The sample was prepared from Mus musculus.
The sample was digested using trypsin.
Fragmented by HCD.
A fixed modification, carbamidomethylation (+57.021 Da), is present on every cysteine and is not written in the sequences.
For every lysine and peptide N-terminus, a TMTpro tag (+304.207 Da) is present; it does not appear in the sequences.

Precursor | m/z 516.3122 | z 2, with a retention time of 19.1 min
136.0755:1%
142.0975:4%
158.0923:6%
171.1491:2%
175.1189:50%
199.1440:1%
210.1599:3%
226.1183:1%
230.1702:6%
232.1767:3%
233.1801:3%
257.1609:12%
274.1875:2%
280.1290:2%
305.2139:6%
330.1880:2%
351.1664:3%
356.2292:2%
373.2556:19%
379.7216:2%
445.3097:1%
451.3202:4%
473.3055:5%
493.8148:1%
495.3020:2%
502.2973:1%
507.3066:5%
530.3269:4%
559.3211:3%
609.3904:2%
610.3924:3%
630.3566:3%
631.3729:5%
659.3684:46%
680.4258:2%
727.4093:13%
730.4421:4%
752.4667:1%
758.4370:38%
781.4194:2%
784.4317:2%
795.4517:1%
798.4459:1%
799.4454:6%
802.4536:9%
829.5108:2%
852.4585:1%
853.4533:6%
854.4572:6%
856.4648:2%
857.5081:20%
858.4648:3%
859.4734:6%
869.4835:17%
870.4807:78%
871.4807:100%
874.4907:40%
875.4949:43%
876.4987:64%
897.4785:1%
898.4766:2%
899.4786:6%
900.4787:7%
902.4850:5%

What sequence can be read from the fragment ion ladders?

A neutral mass of 1030.610 Da follows from the precursor at m/z 516.3122 with charge 2+.

y series, reading in from the C-terminus, initial value water plus a proton (19.018):
y1 175.1189: +156.1011 = R
y2 274.1875: +99.0686 = V
y3 373.2556: +99.0681 = V
y4 502.2973: +129.0417 = E
y5 559.3211: +57.0238 = G
y6 630.3566: +71.0355 = A
Last y ion to MH+: 401.26 = P with the terminal +304.21

b ladder as read from the N-terminus, with a proton (1.007) as the base:
b2 473.3055: +472.2982 = possibly A + P, after taking off the terminal +304.21 (order not shown)
b3 530.3269: +57.0214 = G
b4 659.3684: +129.0415 = E
b5 758.4370: +99.0686 = V
b6 857.5081: +99.0711 = V
From the final b ion to the whole peptide (MH+ minus water): 156.10 = R

Matched to PAGEVVR, 1030.610 Da calc.

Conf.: confident
Identified fragments: 158.0923 -> y1-NH3 | 175.1189 -> y1 | 257.1609 -> y2-NH3 | 274.1875 -> y2 | 305.2139 -> whole tag | 356.2292 -> y3-NH3 | 373.2556 -> y3 | 445.3097 -> a2 | 473.3055 -> b2 | 502.2973 -> y4 | 507.3066 -> p-H2O^2+ | 530.3269 -> b3 | 559.3211 -> y5 | 630.3566 -> y6 | 631.3729 -> a4 | 659.3684 -> b4 | 730.4421 -> a5 | 758.4370 -> b5 | 829.5108 -> a6 | 857.5081 -> b6